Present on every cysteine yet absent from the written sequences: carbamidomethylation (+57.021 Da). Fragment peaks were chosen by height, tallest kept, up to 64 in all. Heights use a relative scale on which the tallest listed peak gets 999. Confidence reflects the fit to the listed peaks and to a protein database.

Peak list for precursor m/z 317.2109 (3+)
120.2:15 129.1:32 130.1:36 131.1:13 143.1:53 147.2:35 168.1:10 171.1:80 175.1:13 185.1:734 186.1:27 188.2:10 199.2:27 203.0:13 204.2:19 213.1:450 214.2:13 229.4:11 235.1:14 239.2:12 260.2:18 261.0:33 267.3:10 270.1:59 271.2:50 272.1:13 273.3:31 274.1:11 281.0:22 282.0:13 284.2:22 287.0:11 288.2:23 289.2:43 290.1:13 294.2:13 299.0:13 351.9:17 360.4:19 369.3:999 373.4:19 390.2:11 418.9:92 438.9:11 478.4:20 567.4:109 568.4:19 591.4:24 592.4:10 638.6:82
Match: LVVAGHLLK
Assignment confidence: very strong
Calculated mass: 948.6120 Da; Precursor mass error: -1.2 ppm; Share of listed intensity explained: 79%; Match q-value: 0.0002; Source protein: Short-chain specific acyl-CoA dehydrogenase, mitochondrial (JEQ12_007375, A0A6P7D1T1); Location: 400-408; Taxon: Ovis aries
Assignments: 129.1 (y1-H2O), 130.1 (y1-NH3), 147.2 (y1), 171.1 (y4+++), 185.1 (a2), 213.1 (b2), 289.2 (b6++), 369.3 (y7++), 418.9 (y8++), 567.4 (y5), 568.4 (y5 13C), 638.6 (y6)

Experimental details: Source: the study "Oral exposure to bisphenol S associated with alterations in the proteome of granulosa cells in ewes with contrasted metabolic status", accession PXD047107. Species of origin: Ovis aries. Proteins were cut into peptides with trypsin. Measurements were performed with LTQ Orbitrap Velos as the instrument. Low-resolution MS/MS; allow 0.5 m/z on fragment masses.